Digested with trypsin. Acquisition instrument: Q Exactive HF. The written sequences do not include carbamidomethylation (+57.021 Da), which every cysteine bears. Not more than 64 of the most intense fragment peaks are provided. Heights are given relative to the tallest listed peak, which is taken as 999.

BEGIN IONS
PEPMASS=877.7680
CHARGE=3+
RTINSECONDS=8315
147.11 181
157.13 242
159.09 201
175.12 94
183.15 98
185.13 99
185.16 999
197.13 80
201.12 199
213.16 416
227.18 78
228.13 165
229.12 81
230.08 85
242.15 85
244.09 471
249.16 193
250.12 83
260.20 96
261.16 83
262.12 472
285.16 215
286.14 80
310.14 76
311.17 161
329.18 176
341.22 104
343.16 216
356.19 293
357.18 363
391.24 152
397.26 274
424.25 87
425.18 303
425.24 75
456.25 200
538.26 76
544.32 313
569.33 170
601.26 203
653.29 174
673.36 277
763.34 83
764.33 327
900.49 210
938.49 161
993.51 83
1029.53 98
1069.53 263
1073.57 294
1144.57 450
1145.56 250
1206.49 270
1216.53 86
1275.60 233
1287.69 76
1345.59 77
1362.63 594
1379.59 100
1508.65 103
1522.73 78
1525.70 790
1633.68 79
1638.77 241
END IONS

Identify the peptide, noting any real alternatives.
* IVQDIFNYIYSMDENLEFHIK	99%

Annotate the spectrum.
* 147.11 = y1
* 185.16 = a2
* 201.12 = internal DI-CO
* 213.16 = b2
* 228.13 = internal VQ
* 229.12 = internal DI
* 244.09 = internal QD
* 260.20 = y2
* 261.16 = internal IF
* 262.12 = internal FN
* 341.22 = b3
* 343.16 = internal VQD
* 357.18 = internal QDI
* 397.26 = y3
* 425.18 = internal FNY
* 456.25 = b4
* 544.32 = y4
* 569.33 = b5
* 673.36 = y5
* 763.34 = y12++
* 900.49 = y7
* 993.51 = b8
* 1029.53 = y8
* 1144.57 = y9
* 1275.60 = y10
* 1345.59 = y11-NH3
* 1362.63 = y11
* 1508.65 = y12-NH3
* 1525.70 = y12
* 1638.77 = y13

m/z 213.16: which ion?
The peak at m/z 213.16 is assigned to b2, which represents the first 2 residues (IV), charge 1+.

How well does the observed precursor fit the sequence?
+3.6 ppm, based on a calculated m/z of 877.7648.

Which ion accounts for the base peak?
m/z 185.16, ion a2, the first 2 residues (IV), charge 1+, minus CO.